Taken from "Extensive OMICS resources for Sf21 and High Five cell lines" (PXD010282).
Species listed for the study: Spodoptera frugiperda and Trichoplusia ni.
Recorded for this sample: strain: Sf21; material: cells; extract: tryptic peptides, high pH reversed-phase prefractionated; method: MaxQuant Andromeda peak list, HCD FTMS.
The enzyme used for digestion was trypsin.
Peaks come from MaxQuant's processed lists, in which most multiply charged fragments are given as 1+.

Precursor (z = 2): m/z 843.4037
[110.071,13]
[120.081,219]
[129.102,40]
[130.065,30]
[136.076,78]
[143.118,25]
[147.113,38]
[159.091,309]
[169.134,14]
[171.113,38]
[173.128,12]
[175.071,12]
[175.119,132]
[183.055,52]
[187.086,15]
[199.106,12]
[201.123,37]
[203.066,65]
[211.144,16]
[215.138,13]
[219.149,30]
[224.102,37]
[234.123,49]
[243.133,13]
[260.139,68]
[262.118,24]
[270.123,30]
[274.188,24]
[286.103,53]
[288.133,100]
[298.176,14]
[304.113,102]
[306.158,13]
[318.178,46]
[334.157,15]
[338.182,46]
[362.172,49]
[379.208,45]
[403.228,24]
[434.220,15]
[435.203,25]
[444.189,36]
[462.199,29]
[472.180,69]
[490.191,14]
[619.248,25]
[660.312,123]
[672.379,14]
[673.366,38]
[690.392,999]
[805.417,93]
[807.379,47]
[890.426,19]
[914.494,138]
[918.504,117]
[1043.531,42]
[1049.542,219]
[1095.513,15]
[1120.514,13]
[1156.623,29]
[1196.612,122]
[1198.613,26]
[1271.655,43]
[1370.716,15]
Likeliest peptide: SDTWFMLDPLTGFR
Conf.: 99%
Competing matches: none close
Chemical formula: C78H112N18O22S | Calculated monoisotopic mass: 1684.7919 Da | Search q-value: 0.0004 | Observed mass: 1684.793 Da
Marked peaks: 120.081 -> immonium F; 159.091 -> immonium W; 175.071 -> a(2); 175.119 -> y(1); 203.066 -> b(2); 211.144 -> internal PL; 215.138 -> internal LT; 260.139 -> internal TW-CO; 270.123 -> internal TW-H2O; 286.103 -> b(3)-H2O; 288.133 -> internal TW; 304.113 -> b(3); 306.158 -> internal WF-CO; 334.157 -> internal WF; 379.208 -> y(3); 435.203 -> internal TWF; 462.199 -> a(4); 472.180 -> b(4)-H2O; 490.191 -> b(4); 619.248 -> b(5)-H2O; 672.379 -> y(6)-H2O; 673.366 -> y(6)-NH3; 690.392 -> y(6); 805.417 -> y(7); 918.504 -> y(8); 1049.542 -> y(9); 1196.612 -> y(10)